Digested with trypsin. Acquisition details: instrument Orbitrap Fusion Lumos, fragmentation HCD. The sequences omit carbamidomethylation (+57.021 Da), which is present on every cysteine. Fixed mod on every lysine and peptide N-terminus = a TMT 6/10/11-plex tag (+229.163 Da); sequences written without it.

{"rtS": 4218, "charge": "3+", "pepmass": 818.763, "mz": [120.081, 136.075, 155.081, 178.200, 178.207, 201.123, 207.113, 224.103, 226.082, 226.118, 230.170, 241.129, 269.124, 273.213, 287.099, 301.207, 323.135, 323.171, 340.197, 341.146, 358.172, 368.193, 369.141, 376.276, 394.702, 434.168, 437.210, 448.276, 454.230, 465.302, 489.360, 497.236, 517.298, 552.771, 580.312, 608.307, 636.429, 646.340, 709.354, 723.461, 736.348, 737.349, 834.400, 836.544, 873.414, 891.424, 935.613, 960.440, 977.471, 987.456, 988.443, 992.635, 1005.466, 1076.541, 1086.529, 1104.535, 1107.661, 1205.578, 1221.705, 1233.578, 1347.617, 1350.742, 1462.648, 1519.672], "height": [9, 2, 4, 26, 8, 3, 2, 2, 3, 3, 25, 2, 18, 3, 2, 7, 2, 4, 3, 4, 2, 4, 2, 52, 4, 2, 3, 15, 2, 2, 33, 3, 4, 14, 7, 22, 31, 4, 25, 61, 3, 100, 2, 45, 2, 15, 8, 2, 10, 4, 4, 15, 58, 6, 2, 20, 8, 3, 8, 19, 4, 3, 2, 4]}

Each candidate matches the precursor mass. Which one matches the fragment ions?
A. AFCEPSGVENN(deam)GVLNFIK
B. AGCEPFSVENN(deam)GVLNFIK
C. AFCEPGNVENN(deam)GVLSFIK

C: AFCEPGNVENN(deam)GVLSFIK.

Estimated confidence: almost certain
Fragment ions: 120.081 (F immonium); 155.081 (int(PG)); 201.123 (int(LS)); 230.170 (intact tag); 269.124 (int(PGN)); 273.213 (a1); 287.099 (int(NN(deam)G)); 301.207 (b1); 368.193 (int(PGNV)); 376.276 (y1); 448.276 (b2); 489.360 (y2); 497.236 (int(PGNVE)); 580.312 (a3); 608.307 (b3); 636.429 (y3); 709.354 (a4); 723.461 (y4); 737.349 (b4); 834.400 (b5); 836.544 (y5); 873.414 (b6-18); 891.424 (b6); 935.613 (y6); 977.471 (a7); 987.456 (b7-18); 988.443 (b7-17); 992.635 (y7); 1005.466 (b7); 1076.541 (a8); 1086.529 (b8-18); 1104.535 (b8); 1107.661 (y8); 1205.578 (a9); 1221.705 (y9); 1233.578 (b9); 1347.617 (b10); 1350.742 (y10); 1462.648 (b11); 1519.672 (b12)